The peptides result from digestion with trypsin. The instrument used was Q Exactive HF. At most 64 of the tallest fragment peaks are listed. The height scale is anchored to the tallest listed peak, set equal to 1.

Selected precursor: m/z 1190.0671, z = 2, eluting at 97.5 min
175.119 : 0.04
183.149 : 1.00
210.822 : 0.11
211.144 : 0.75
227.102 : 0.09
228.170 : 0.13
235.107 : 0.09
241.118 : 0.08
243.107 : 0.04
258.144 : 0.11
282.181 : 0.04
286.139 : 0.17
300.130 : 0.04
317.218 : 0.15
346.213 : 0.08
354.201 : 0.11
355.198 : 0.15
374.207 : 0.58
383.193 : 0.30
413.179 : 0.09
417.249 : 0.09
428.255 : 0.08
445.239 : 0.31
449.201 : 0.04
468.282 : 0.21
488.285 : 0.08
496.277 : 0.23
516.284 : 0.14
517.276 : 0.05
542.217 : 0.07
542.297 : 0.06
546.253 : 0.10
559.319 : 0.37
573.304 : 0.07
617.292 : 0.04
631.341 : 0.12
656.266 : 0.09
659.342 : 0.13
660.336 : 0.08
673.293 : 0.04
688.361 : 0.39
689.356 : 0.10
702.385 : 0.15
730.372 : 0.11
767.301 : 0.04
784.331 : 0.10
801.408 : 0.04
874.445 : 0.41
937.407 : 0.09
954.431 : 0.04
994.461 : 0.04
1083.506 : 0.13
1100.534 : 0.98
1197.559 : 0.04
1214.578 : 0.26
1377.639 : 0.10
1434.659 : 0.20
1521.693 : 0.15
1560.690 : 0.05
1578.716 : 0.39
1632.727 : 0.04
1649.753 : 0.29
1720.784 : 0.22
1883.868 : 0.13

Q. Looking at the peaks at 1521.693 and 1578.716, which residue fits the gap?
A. They sit 57.023 apart, and that matches glycine (G) (residue mass 57.021).

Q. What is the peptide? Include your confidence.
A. N[+0.9840]GLPIYAAGSGYNPEWENQGIK
Chance of being right: 0.98

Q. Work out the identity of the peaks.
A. internal LP-CO at 183.15 | internal LP at 211.14 | internal PE at 227.10 | internal YA at 235.11 | internal NQ at 243.11 | a3 at 258.14 | b3 at 286.14 | internal NQG at 300.13 | y3 at 317.22 | a4 at 355.20 | internal PIY at 374.21 | b4 at 383.19 | internal PEW at 413.18 | y4-NH3 at 428.26 | a5 at 468.28 | b5 at 496.28 | internal PIYAA at 516.28 | y5-NH3 at 542.30 | y5 at 559.32 | internal PIYAAG at 573.30 | a6 at 631.34 | internal PEWEN at 656.27 | b6 at 659.34 | y6 at 688.36 | a7 at 702.39 | b7 at 730.37 | b8 at 801.41 | y7 at 874.45 | y9-NH3 at 1083.51 | y9 at 1100.53 | y10-NH3 at 1197.56 | y10 at 1214.58 | y11 at 1377.64 | y12 at 1434.66 | y13 at 1521.69 | y14-H2O at 1560.69 | y14 at 1578.72 | y15-NH3 at 1632.73 | y15 at 1649.75 | y16 at 1720.78 | y17 at 1883.87